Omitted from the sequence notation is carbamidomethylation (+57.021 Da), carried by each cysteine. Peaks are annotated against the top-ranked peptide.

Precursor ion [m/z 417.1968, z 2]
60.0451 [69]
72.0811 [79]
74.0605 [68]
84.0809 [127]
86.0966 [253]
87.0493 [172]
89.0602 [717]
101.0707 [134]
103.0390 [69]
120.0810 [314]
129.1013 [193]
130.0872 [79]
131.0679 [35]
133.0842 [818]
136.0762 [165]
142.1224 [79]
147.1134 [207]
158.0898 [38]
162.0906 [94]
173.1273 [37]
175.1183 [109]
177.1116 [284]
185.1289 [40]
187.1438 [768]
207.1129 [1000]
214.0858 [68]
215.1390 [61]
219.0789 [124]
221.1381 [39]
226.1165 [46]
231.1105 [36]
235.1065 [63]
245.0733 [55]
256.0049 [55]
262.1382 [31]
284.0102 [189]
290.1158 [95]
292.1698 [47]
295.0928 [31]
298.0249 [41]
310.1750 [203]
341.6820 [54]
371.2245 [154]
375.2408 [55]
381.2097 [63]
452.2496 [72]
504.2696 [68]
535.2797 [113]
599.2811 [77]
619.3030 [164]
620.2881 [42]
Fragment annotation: 147.1134 y1, 310.1750 y2, 381.2097 y3, 452.2496 y4, 599.2811 y5, 235.1065 b2, 129.1013 y1-H2O, 130.0872 y1-NH3, 60.0451 a1, 207.1129 a2, 290.1158 internal-M[Oxidation]AA, 84.0809 immonium K-NH3, 120.0810 immonium F, 136.0762 immonium Y
Ranked matches: {"SFM[Oxidation]AAYK": "99%"}
PTMs: oxidation on M3
Monoisotopic mass: 832.3789 Da
Error: +0.1 ppm
Protein: Ribonucleoside-diphosphate reductase (nrdE, A0A0H2ZNG8)
Organism: Streptococcus pneumoniae
Neutral mass: 832.379 Da

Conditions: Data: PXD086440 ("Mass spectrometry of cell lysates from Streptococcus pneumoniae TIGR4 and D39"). The study's record names Streptococcus pneumoniae TIGR4 and Streptococcus pneumoniae D39. Digestion enzyme: trypsin. Analysis was carried out on Q Exactive HF.